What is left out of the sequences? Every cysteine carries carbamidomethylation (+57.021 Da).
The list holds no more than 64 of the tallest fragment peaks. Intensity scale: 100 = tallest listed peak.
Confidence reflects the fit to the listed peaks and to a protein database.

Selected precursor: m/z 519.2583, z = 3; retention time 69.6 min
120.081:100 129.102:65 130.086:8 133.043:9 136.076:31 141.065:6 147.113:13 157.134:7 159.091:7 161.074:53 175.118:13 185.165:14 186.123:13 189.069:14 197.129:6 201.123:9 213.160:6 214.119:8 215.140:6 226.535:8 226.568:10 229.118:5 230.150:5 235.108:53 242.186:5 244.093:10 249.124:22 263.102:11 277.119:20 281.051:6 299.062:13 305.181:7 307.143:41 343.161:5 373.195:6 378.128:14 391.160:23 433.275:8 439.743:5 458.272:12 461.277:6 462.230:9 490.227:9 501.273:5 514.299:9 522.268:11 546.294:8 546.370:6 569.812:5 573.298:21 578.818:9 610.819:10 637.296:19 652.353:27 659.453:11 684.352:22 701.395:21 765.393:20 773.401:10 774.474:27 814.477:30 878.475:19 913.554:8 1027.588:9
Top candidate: GMFENVLKDSIM[+15.9949]R
Estimated probability: 99%
PTMs: oxidation on M12
Calculated mass: 1554.7534 Da
Error: -0.2 ppm
Share of listed intensity explained: 46%
Cleavages seen: 8 of 12
Source protein: Nicotinate-nucleotide--dimethylbenzimidazole phosphoribosyltransferase (cobT, H9UE14)
Taxon: Fervidobacterium pennivorans
Measured neutral mass: 1554.753 Da
Interpreted peaks: y1 175.118, y4 522.268, y5 637.296, y6 765.393, y7 878.475, y7(2+) 439.743, y9(2+) 546.294, y10(2+) 610.819, y11(2+) 684.352, b2 189.069, y4-CH4SO 458.272, y5-CH4SO 573.298, y6-CH4SO 701.395, y7-CH4SO 814.477, y9-CH4SO 1027.588, y9-CH4SO(2+) 514.299, y10-CH4SO(2+) 578.818, y11-CH4SO(2+) 652.353, a2 161.074, internal ENV 343.161, internal FEN 391.160, internal FENV 490.227, F immonium 120.081

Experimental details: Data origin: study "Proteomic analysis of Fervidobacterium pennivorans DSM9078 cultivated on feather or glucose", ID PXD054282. Material from Fervidobacterium pennivorans DSM 9078 was analysed. Experimental condition: strain: DSM 9078; genome: CP003260. Protease: trypsin. Acquisition instrument: Orbitrap Exploris 480.